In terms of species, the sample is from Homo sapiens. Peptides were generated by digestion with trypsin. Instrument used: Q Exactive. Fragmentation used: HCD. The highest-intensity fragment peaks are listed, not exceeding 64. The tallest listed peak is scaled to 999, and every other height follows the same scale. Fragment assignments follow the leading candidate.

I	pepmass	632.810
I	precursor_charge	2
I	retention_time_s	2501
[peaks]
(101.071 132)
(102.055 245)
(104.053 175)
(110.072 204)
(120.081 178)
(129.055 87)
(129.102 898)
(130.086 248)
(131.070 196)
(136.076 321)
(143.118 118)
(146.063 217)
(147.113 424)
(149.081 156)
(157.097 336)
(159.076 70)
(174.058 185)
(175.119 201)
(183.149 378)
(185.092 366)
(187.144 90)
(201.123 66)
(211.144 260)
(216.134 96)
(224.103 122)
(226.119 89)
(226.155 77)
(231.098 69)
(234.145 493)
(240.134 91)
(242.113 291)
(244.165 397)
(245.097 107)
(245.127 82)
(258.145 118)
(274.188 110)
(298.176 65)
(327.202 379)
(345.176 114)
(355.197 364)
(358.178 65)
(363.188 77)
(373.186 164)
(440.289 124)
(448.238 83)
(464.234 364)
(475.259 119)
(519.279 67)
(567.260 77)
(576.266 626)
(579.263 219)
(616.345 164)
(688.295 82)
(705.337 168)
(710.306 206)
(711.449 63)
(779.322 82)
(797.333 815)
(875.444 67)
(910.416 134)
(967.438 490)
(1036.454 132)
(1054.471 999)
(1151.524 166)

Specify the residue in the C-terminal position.
That is lysine (K).

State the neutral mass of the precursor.
Evaluating 2 × (m/z − 1.00728) gives 1263.605 Da.

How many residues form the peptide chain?
Length: 12 residues.

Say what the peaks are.
- 147.11: y(1)
- 234.15: y(2)
- 363.19: y(3)
- 464.23: y(4)
- 579.26: y(5)
- 710.31: y(6)
- 797.33: y(7)
- 910.42: y(8)
- 967.44: y(9)
- 1054.47: y(10)
- 1151.52: y(11)
- 576.27: y(11)++
- 211.14: b(2)
- 298.18: b(3)
- 355.20: b(4)
- 129.10: y(1)-H2O
- 130.09: y(1)-NH3
- 216.13: y(2)-H2O
- 345.18: y(3)-H2O
- 779.32: y(7)-H2O
- 1036.45: y(10)-H2O
- 567.26: y(11)-H2O++
- 183.15: a(2)
- 327.20: a(4)
- 157.10: internal PS-CO
- 185.09: internal PS
- 201.12: internal IS
- 224.10: internal PSG-H2O
- 231.10: internal TE
- 240.13: internal SGI-H2O
- 242.11: internal PSG
- 258.15: internal SGI
- 102.06: Imm-E
- 104.05: Imm-M

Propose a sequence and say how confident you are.
LPSGISMDTESK (very strong)

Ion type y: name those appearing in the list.
y1, y2, y3, y4, y5, y6, y7, y8, y9, y10 and y11.